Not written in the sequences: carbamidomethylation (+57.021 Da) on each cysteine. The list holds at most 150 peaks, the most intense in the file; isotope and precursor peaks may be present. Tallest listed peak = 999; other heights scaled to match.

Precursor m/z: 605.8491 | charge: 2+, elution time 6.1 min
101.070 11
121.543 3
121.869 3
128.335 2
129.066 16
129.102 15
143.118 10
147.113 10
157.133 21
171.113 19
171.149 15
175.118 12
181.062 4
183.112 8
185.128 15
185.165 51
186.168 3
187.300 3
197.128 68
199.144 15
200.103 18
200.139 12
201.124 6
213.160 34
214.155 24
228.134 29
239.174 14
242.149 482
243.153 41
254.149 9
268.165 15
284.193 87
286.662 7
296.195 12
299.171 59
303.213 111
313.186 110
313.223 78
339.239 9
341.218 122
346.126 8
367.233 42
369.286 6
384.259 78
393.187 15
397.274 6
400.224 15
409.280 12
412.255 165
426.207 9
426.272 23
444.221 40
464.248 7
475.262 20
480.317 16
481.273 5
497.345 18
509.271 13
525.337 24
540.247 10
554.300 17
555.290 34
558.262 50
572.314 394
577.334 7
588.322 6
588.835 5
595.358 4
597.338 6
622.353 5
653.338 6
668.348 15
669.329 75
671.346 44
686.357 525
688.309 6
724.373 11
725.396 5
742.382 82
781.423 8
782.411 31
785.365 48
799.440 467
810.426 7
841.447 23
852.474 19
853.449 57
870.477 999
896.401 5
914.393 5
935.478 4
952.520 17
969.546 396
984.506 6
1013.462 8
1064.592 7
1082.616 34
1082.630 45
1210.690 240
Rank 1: GALVAINPGDRK
How sure: 99%
Modified residues: none
Molecular formula: C52H91N17O16
Monoisotopic mass: 1209.6830 Da
Explained intensity: 83%
Bonds covered: 10 of 11
Order taken from the database: G9-D10
Ion assignments: 101.070 -> a2, 129.066 -> b2, 129.102 -> y1-H2O, 143.118 -> internal-VA-CO, 147.113 -> y1, 157.133 -> internal-AL-CO, 171.113 -> internal-VA, 185.128 -> internal-AL, 185.165 -> internal-LV-CO, 186.168 -> internal-LV-CO M+1, 200.139 -> internal-IN-CO, 213.160 -> internal-LV, 214.155 -> a3, 228.134 -> internal-IN, 242.149 -> b3, 243.153 -> b3 M+1, 299.171 -> internal-AIN, 303.213 -> y2, 313.223 -> a4, 341.218 -> b4, 384.259 -> a5, 400.224 -> y7^2, 412.255 -> b5, 426.207 -> internal-PGDR, 475.262 -> y4, 497.345 -> a6, 525.337 -> b6, 554.300 -> y5-H2O, 555.290 -> y5-NH3, 572.314 -> y5, 577.334 -> y11^2, 597.338 -> p-NH3^2, 622.353 -> b7-NH3, 668.348 -> y6-H2O, 669.329 -> y6-NH3, 686.357 -> y6, 781.423 -> y7-H2O, 782.411 -> y7-NH3, 799.440 -> y7, 852.474 -> y8-H2O, 853.449 -> y8-NH3, 870.477 -> y8, 952.520 -> y9-NH3, 969.546 -> y9, 1064.592 -> b11, 1082.630 -> y10, 1210.690 -> p

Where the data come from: Sample details: material: cells. Digestion protease: trypsin. What were the spectra measured on? Orbitrap Fusion Lumos.